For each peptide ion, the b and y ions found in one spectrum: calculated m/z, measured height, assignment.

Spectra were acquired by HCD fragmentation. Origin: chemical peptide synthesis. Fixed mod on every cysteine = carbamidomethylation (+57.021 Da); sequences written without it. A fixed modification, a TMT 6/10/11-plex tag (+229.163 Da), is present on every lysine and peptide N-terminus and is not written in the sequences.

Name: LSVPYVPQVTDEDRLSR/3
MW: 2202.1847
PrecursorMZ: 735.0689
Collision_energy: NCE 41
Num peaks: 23
175.119 16 y1
262.151 4 y2
266.172 15 y4++
323.685 5 y5++
343.254 18 b1
375.235 13 y3
388.206 11 y6++
430.286 49 b2
496.244 2 y8++
529.355 100 b3
531.336 11 y4
545.778 2 y9++
609.807 1 y10++
626.407 8 b4
646.363 2 y5
658.334 15 y11++
707.868 2 y12++
775.406 4 y6
789.471 36 b5
837.926 5 y14++
888.539 8 b6
991.480 2 y8
1315.660 3 y11

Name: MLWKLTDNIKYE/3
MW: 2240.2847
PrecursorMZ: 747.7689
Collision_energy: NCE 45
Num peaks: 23
148.060 2 y1
311.124 2 y2
361.211 100 b1
474.295 72 b2
509.320 23 b4++
565.862 8 b5++
616.385 8 b6++
660.374 27 b3
668.382 29 y3
673.899 40 b7++
730.920 21 b8++
781.466 7 y4
787.462 3 b9++
791.466 3 y9++
884.506 1 y10++
895.509 13 y5
1010.536 5 y6
1017.632 5 b4
1111.583 6 y7
1130.716 2 b5
1224.667 4 y8
1346.791 4 b7
1460.834 2 b8

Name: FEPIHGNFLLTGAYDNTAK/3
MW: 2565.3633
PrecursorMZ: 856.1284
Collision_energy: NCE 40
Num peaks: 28
376.276 43 y1
377.239 13 b1
427.242 43 b5++
447.313 23 y2
455.753 47 b6++
506.281 46 b2
512.774 75 b7++
548.361 13 y3
586.309 42 b8++
603.334 33 b3
642.851 8 b9++
662.403 22 y4
699.393 1 b10++
716.418 100 b4
777.430 13 y5
778.427 5 b12++
853.477 10 b5
910.498 3 b6
940.494 10 y6
1011.531 3 y7
1024.541 5 b7
1068.552 10 y8
1169.600 7 y9
1171.610 3 b8
1282.684 4 y10
1284.694 2 b9
1395.768 1 y11
1555.847 4 b12

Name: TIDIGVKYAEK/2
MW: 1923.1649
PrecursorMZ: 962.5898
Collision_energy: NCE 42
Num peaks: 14
331.218 42 b1
376.276 36 y1
444.302 12 b2
505.318 10 y2
559.329 100 b3
576.355 16 y3
672.413 15 b4
683.429 13 y8++
729.434 31 b5
739.419 19 y4
828.503 14 b6
1096.677 12 y5
1185.761 10 b7
1252.767 10 y7

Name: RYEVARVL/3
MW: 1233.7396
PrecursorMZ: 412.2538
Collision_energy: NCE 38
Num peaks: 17
132.102 30 y1
193.639 40 b1++
194.139 10 y3++
231.170 16 y2
339.692 70 b3++
386.271 7 b1
387.271 16 y3
389.226 33 b4++
424.745 46 b5++
425.245 17 y7++
458.309 100 y4
557.377 66 y5
678.377 7 b3
686.420 25 y6
777.446 5 b4
848.483 9 b5
849.483 22 y7

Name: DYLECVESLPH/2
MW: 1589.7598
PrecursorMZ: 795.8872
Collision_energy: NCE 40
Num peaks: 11
156.077 100 y1
253.130 76 y2
345.197 29 b1
366.214 1 y3
508.260 33 b2
621.345 30 b3
750.387 41 b4
910.418 32 b5
1009.486 11 b6
1138.529 13 b7
1225.561 6 b8

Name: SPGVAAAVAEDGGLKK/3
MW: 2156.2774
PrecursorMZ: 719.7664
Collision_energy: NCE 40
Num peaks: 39
317.202 100 b1
367.270 4 y2++
376.276 40 y1
414.255 1 b2
423.812 5 y3++
452.323 6 y4++
471.276 33 b3
480.834 95 y5++
538.347 17 y6++
570.345 50 b4
602.869 8 y7++
638.387 18 y8++
641.382 56 b5
687.922 11 y9++
712.419 46 b6
723.440 8 y10++
733.534 18 y2
758.959 10 y11++
783.456 52 b7
794.477 11 y12++
844.011 3 y13++
872.522 3 y14++
882.525 18 b8
891.512 4 b15++
903.639 6 y4
921.048 13 y15++
953.562 7 b9
960.661 37 y5
1075.688 16 y6
1082.604 3 b10
1197.631 11 b11
1204.730 13 y7
1275.767 24 y8
1311.674 2 b13
1374.836 8 y9
1424.758 2 b14
1445.873 8 y10
1516.910 4 y11
1587.947 5 y12

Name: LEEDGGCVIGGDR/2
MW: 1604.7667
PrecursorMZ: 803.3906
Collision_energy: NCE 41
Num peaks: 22
175.119 76 y1
290.146 4 y2
343.254 33 b1
347.167 6 y3
404.189 19 y4
472.297 30 b2
517.273 13 y5
601.339 14 b3
616.341 7 y6
716.366 44 b4
773.388 9 b5
776.372 5 y7
830.409 25 b6
833.393 5 y8
890.415 100 y9
990.440 49 b7
1005.442 16 y10
1089.508 18 b8
1134.484 14 y11
1202.592 4 b9
1263.527 17 y12
1431.662 12 b12

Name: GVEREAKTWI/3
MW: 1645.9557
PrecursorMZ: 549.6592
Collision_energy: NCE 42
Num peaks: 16
132.102 13 y1
287.192 30 b1
318.181 24 y2
336.206 43 b4++
386.260 100 b2
400.727 14 b5++
419.229 3 y3
436.245 7 b6++
515.303 88 b3
566.837 27 y7++
631.359 6 y8++
776.487 16 y4
800.446 3 b5
847.524 15 y5
871.484 25 b6
976.567 15 y6

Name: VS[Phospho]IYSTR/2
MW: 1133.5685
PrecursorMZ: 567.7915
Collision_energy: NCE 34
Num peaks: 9
175.119 100 y1
276.167 22 y2
329.239 60 b1
363.199 31 y3
496.237 11 b2
526.262 33 y4
609.321 6 b3
639.346 41 y5
772.384 9 b4

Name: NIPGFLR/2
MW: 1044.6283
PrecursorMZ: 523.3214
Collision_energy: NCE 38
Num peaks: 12
175.119 100 y1
288.203 6 y2
344.213 82 b1
435.271 2 y3
457.297 86 b2
492.293 4 y4
554.350 2 b3
589.346 62 y5
611.371 55 b4
702.430 14 y6
758.440 51 b5
871.524 13 b6

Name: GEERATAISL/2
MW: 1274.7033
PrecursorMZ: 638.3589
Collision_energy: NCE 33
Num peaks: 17
132.102 13 y1
219.134 68 y2
287.192 7 b1
332.218 6 y3
386.711 10 b5++
416.234 42 b2
437.235 16 b6++
472.754 48 b7++
529.296 100 b8++
545.277 18 b3
572.812 77 b9++
701.378 4 b4
731.441 13 y7
860.484 21 y8
944.500 8 b7
989.526 2 y9
1057.584 9 b8